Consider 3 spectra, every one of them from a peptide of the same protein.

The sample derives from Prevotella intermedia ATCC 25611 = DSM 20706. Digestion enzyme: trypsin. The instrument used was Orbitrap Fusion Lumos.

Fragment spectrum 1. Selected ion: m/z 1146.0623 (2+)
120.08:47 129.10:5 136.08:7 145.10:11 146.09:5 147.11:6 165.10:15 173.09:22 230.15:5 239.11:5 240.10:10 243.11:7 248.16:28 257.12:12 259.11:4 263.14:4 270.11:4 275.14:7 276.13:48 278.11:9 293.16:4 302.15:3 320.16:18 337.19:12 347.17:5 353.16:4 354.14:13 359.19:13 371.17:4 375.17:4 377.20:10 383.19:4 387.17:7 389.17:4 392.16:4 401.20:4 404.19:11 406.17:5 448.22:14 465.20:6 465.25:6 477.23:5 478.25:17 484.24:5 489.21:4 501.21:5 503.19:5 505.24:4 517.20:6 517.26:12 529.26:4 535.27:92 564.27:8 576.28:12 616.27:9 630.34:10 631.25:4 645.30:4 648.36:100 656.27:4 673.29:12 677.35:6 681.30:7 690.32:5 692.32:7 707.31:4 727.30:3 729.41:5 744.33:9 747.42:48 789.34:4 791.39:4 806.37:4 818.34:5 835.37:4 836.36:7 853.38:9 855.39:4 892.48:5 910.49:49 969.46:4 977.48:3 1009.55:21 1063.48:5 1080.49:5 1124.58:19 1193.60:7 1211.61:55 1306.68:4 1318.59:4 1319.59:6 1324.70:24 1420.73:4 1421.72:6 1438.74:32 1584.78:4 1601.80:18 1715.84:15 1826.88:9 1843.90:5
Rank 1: TAFQQNYNLSDVYVLGTETK
Probability: 99%
Explained peaks: 120.08 = imm. F | 129.10 = y1-H2O | 136.08 = imm. Y | 145.10 = a2 | 147.11 = y1 | 173.09 = b2 | 230.15 = y2-H2O | 243.11 = int(QN) | 248.16 = y2 | 257.12 = int(QQ) | 263.14 = int(VY) | 276.13 = int(FQ) | 278.11 = int(NY) | 302.15 = b3-H2O | 320.16 = b3 | 347.17 = int(AFQ) | 359.19 = y3-H2O | 371.17 = int(QQN) | 377.20 = y3 | 389.17 = int(GTET) | 392.16 = int(NYN) | 401.20 = int(LGTE) | 404.19 = int(FQQ) | 406.17 = int(QNY) | 448.22 = b4 | 465.20 = int(SDVY) | 477.23 = int(DVYV) | 478.25 = y4 | 505.24 = int(NYNL) | 517.26 = y5-H2O | 535.27 = y5 | 576.28 = b5 | 630.34 = y6-H2O | 648.36 = y6 | 673.29 = b6-NH3 | 690.32 = b6 | 729.41 = y7-H2O | 747.42 = y7 | 835.37 = b7-H2O | 836.36 = b7-NH3 | 853.38 = b7 | 892.48 = y8-H2O | 910.49 = y8 | 977.48 = y17-H2O++ | 1009.55 = y9 | 1063.48 = b9-NH3 | 1124.58 = y10 | 1193.60 = y11-H2O | 1211.61 = y11 | 1306.68 = y12-H2O | 1324.70 = y12 | 1420.73 = y13-H2O | 1421.72 = y13-NH3 | 1438.74 = y13 | 1584.78 = y14-NH3 | 1601.80 = y14 | 1715.84 = y15 | 1826.88 = y16-NH3 | 1843.90 = y16

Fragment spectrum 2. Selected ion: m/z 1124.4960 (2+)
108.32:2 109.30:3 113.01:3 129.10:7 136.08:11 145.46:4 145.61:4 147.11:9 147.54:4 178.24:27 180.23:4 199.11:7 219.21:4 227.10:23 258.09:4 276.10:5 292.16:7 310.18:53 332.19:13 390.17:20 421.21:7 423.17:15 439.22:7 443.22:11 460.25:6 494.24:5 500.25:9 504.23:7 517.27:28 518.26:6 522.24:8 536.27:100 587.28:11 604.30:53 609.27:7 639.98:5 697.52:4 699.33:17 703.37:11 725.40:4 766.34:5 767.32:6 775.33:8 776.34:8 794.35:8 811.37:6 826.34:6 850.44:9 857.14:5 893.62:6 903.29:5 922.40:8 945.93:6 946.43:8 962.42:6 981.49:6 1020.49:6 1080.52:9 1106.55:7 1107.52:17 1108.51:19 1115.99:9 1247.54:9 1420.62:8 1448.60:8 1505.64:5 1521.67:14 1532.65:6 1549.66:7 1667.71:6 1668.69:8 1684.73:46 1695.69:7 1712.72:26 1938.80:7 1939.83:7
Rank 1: IEDGRYNNGNNSNTYPEYK
Probability: 99%
Explained peaks: 129.10 = y1-H2O | 136.08 = imm. Y | 147.11 = y1 | 292.16 = y2-H2O | 310.18 = y2 | 390.17 = int(YPE) | 421.21 = y3-H2O | 439.22 = y3 | 518.26 = y4-H2O | 536.27 = y4 | 699.33 = y5 | 775.33 = b14++ | 945.93 = y16++ | 946.43 = y16++ M+1 | 962.42 = b8 | 1115.99 = prec-NH3++ | 1247.54 = b11 | 1521.67 = a14 | 1549.66 = b14 | 1684.73 = a15 | 1695.69 = b15-NH3 | 1712.72 = b15

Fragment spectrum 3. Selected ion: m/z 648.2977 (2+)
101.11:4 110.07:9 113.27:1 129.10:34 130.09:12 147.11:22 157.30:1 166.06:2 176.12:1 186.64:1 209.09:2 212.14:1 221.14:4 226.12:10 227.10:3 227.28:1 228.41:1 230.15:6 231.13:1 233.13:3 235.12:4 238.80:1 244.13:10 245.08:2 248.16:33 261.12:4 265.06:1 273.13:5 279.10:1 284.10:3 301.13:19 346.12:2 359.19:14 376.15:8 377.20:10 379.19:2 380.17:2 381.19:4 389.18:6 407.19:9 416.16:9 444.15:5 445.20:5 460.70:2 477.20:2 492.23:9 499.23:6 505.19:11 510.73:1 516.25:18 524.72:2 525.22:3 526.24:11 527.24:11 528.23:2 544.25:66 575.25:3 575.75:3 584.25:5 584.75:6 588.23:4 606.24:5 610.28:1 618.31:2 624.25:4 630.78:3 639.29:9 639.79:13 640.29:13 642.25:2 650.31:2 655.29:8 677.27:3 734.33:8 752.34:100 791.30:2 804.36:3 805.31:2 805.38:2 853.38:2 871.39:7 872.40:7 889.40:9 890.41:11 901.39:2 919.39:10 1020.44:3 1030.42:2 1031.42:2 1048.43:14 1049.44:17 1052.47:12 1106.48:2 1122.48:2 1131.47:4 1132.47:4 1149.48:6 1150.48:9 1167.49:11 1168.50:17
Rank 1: KDYHPYDETK
Probability: 99%
Explained peaks: 101.11 = a1 | 110.07 = imm. H | 129.10 = y1-H2O | 130.09 = y1-NH3 | 147.11 = y1 | 226.12 = b2-H2O | 227.10 = b2-NH3 | 230.15 = y2-H2O | 231.13 = y2-NH3 | 233.13 = int(PY-CO) | 235.12 = int(HP) | 244.13 = b2 | 245.08 = int(DE) | 248.16 = y2 | 261.12 = int(PY) | 273.13 = int(YH-CO) | 279.10 = int(DY) | 301.13 = int(YH) | 346.12 = int(DET) | 359.19 = y3-H2O | 376.15 = int(PYD) | 377.20 = y3 | 379.19 = a3 | 389.18 = b3-H2O | 407.19 = b3 | 416.16 = int(DYH) | 445.20 = y7++ | 492.23 = y4 | 505.19 = int(PYDE) | 516.25 = a4 | 524.72 = b8++ | 526.24 = b4-H2O | 544.25 = b4 | 575.25 = b9++ | 575.75 = b9++ M+1 | 584.25 = y9++ | 584.75 = y9++ M+1 | 606.24 = int(PYDET) | 639.29 = prec-H2O++ | 639.79 = prec-NH3++ | 640.29 = prec-NH3++ M+1 | 655.29 = y5 | 734.33 = y6-H2O | 752.34 = y6 | 804.36 = b6 | 871.39 = y7-H2O | 872.40 = y7-H2O M+1 | 889.40 = y7 | 901.39 = b7-H2O | 919.39 = b7 | 1020.44 = a8 | 1030.42 = b8-H2O | 1031.42 = b8-NH3 | 1048.43 = b8 | 1049.44 = b8 M+1 | 1052.47 = y8 | 1131.47 = b9-H2O | 1132.47 = b9-H2O M+1 | 1149.48 = b9 | 1167.49 = y9

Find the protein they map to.
Uncharacterized protein (CUB97_08005, A0A2D3M5J7).

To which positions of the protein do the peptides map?
TAFQQNYNLSDVYVLGTETK (274-293), KDYHPYDETK (321-330), IEDGRYNNGNNSNTYPEYK (376-394).

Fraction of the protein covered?
Coverage by residue: 49 of 651 (8%).